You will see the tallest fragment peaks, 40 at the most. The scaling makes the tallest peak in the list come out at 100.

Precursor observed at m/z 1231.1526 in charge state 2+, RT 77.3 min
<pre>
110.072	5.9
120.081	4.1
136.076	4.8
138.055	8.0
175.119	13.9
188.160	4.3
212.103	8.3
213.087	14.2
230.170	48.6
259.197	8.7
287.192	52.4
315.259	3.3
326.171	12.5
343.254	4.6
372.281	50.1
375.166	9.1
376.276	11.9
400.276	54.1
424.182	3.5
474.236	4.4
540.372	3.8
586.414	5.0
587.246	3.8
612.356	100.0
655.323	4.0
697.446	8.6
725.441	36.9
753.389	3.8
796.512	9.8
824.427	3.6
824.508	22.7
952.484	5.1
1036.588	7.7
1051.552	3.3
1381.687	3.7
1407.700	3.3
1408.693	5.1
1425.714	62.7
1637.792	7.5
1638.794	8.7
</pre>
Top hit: (+229.16)-GLPDLVPDPNYVQASTYVQR (near certain)
Mods: a TMT 6/10/11-plex tag on the N-terminus | Monoisotopic mass: 2460.2852 Da | Precursor error: +2.2 ppm | Matched intensity: 91% | Bond coverage: 11 of 19 | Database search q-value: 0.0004 | Protein's organism: Mus musculus | Observed mass: 2460.291 Da | Order not shown by the fragments: P3-D4, P7-D8, P9-Y11, S15-Q19
Fragment ions: 175.119 (y1+); 753.389 (y6+); 824.427 (y7+); 952.484 (y8+); 1051.552 (y9+); 1425.714 (y12+); 1637.792 (y14+); 287.192 (b1+); 400.276 (b2+); 612.356 (b4+); 725.441 (b5+); 824.508 (b6+); 1036.588 (b8+); 1407.700 (y12-H2O+); 1408.693 (y12-NH3+); 259.197 (a1+); 372.281 (a2+); 697.446 (a5+); 796.512 (a6+); 212.103 (internal-PN); 213.087 (internal-PD); 326.171 (internal-LPD); 375.166 (internal-PNY); 424.182 (internal-PDPN); 474.236 (internal-PNYV); 587.246 (internal-PDPNY); 136.076 (imm. Y); 230.170 (intact tag); 1638.794 (y14+ M+1)

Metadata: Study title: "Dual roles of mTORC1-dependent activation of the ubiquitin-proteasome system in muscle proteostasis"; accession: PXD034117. The sample originates from Mus musculus. Conditions of this sample: material: skeletal muscle. Digested with trypsin. The instrument in this experiment was Q Exactive HF.